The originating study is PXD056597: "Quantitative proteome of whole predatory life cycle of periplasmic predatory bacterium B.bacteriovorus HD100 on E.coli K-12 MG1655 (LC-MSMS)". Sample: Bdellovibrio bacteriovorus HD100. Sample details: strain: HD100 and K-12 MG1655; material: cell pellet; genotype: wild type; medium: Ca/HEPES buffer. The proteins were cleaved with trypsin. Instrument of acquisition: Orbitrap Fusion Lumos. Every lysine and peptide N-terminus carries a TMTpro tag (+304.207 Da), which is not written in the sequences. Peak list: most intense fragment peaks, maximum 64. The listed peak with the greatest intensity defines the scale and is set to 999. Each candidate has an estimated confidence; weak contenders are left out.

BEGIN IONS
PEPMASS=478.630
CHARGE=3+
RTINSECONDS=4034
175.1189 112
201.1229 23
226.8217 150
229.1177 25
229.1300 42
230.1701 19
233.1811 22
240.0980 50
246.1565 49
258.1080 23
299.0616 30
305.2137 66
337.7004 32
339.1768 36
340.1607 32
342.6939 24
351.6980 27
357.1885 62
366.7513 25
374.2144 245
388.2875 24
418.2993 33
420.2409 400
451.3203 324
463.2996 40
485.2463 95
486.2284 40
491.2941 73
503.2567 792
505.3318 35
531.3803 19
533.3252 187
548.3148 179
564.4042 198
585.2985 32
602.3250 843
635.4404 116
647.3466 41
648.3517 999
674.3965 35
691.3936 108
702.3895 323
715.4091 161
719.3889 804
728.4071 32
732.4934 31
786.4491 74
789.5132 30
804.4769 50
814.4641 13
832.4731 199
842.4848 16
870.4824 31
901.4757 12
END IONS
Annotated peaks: 305.2137 -> cleaved tag, 366.7513 -> y4++, 451.3203 -> y1, 463.2996 -> a1, 491.2941 -> b1, 548.3148 -> b2, 564.4042 -> y2, 635.4404 -> y3, 674.3965 -> a4, 702.3895 -> b4, 732.4934 -> y4, 789.5132 -> y5, 842.4848 -> a6, 870.4824 -> b6
Top candidate: WGPGPALK
Confidence: confident
Modifications: only the fixed ones
Calculated monoisotopic mass: 1432.8688 Da
Explained intensity: 20%
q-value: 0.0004
Protein: Thiamine ABC transporter (thiB, Q6MQ87)
Residues: 47-54
Species: Bdellovibrio bacteriovorus
Residues the ladder does not order: none